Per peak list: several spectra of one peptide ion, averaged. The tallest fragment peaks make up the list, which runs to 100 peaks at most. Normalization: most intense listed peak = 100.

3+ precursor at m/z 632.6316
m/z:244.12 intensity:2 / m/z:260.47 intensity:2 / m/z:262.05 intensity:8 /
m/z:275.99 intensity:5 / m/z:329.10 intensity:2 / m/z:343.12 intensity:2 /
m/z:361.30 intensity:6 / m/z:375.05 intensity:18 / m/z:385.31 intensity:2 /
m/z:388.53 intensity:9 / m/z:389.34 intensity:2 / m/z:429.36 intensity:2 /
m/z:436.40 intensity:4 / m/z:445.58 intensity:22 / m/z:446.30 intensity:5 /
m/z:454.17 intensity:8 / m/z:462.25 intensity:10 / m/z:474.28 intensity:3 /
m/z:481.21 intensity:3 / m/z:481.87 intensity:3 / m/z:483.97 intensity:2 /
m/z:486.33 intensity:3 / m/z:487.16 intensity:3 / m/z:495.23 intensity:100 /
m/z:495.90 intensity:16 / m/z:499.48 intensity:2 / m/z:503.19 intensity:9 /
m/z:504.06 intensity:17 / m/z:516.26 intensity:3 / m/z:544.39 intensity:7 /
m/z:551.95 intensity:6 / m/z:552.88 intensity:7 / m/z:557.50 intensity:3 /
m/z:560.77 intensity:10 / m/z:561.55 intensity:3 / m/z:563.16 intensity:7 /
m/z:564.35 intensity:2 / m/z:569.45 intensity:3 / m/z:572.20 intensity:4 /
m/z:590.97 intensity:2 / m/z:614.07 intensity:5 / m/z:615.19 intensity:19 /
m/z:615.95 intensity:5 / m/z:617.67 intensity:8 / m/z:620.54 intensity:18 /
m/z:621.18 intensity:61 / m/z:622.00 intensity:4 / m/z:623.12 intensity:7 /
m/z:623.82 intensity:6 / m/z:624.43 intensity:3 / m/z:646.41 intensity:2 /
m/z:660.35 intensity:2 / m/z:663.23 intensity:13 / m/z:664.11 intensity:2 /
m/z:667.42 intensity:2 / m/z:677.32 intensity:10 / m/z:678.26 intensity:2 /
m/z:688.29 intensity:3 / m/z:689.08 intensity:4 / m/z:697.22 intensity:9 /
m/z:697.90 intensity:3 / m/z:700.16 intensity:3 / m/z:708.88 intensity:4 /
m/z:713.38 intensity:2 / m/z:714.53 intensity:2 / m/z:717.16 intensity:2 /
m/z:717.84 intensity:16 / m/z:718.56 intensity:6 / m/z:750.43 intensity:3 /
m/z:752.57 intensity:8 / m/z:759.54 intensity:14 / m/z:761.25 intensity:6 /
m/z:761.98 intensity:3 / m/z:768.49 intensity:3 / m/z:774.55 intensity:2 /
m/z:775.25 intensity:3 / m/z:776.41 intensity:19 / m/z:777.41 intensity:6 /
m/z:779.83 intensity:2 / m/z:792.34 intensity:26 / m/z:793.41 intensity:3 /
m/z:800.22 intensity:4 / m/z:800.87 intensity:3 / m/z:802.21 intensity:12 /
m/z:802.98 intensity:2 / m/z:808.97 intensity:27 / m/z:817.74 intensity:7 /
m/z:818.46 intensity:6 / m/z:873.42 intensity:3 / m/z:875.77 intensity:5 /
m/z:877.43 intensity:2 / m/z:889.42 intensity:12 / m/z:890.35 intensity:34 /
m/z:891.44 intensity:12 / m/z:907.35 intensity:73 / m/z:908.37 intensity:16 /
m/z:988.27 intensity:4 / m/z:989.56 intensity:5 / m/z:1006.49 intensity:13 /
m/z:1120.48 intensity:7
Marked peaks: [(244.12, "y2-H2O"), (262.05, "y2"), (343.12, "y3-H2O"), (375.05, "b3"), (454.17, "y8^2+"), (462.25, "y4"), (495.23, "b8^2+"), (503.19, "b4"), (504.06, "y9^2+"), (560.77, "y10^2+"), (617.67, "y11^2+"), (663.23, "b5"), (664.11, "b5 iso1"), (677.32, "y6"), (678.26, "y6 iso1"), (697.22, "y12^2+"), (717.84, "b12^2+"), (759.54, "b13-H2O^2+"), (776.41, "b6"), (777.41, "b6 iso1"), (792.34, "y7"), (793.41, "y7 iso1"), (808.97, "b14-H2O^2+"), (890.35, "b7"), (891.44, "b7 iso1"), (907.35, "y8"), (908.37, "y8 iso1"), (1006.49, "y9"), (1120.48, "y10")]
Best candidate: FQVQC(cam)LNVDDNTTVDK
ID confidence: 99%
Alternative assignments: none
Calculated monoisotopic mass: 1894.8731 Da | Cleavages seen: 10 of 15 | Residues whose order the peaks leave open: F1-V3, N11-T12, T13-V14, D15-K16

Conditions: The sample derives from Plasmodium falciparum. Fragmentation technique: CID. The fragment scans are low resolution (about ±0.5 m/z).